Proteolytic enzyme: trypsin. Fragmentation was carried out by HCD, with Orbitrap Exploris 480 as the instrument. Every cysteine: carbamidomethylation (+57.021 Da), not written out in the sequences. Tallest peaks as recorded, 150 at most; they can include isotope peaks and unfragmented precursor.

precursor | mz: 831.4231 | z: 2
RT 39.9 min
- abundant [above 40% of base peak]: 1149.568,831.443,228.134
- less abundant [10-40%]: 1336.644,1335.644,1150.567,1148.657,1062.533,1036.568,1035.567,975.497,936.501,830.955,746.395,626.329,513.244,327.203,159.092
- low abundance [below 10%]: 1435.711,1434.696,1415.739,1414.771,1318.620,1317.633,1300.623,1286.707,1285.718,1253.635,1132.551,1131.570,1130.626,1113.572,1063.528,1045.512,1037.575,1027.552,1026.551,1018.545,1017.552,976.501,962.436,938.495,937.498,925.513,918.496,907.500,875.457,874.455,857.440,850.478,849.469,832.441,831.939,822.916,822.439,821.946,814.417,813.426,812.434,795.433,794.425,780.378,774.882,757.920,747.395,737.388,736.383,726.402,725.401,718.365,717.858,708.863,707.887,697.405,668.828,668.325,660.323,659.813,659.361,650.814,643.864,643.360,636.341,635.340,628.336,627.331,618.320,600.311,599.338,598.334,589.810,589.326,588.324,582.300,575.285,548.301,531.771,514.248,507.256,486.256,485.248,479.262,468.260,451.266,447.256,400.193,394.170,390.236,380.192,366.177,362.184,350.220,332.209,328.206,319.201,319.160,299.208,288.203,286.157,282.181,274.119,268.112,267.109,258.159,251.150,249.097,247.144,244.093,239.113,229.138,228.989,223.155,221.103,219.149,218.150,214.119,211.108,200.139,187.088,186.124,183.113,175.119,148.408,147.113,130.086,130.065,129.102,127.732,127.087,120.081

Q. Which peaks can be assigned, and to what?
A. 175.119 y1 | 288.203 y2 | 451.266 y3 | 588.324 y4 | 659.361 y5 | 746.395 y6 | 874.455 y7 | 975.497 y8 | 1062.533 y9 | 531.771 y9++ | 1149.568 y10 | 575.285 y10++ | 1335.644 y11 | 668.325 y11++ | 717.858 y12++ | 774.882 y13++ | 228.134 b2 | 327.203 b3 | 600.311 b5 | 1045.512 y9-NH3 | 1317.633 y11-H2O | 1318.620 y11-NH3 | 659.813 y11-NH3++ | 211.108 b2-NH3 | 582.300 b5-H2O | 200.139 a2 | 299.208 a3 | 822.916 precursor-NH3++ | 186.124 NV-CO internal | 214.119 NV internal | 258.159 VW-CO internal | 274.119 WS internal | 286.157 VW internal | 485.248 AHYL internal | 159.092 immonium W | 229.138 b2 isotope | 328.206 b3 isotope | 486.256 AHYL internal isotope | 589.326 y4 isotope | 668.828 y11++ isotope | 718.365 y12++ isotope | 747.395 y6 isotope | 875.457 y7 isotope | 976.501 y8 isotope | 1063.528 y9 isotope | 1150.567 y10 isotope | 1336.644 y11 isotope

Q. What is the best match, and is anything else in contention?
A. LNVWSSTQSAHYLR
Posterior probability: 99%
Next best: n/a

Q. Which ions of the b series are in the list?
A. b2, b3 and b5.

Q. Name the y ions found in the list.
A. y1, y2, y3, y4, y5, y6, y7, y8, y9, y10, y11, y12 and y13.

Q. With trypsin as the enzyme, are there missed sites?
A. It has none.

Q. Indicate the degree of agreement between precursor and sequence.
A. A theoretical m/z of 831.4234 puts the error at -0.3 ppm.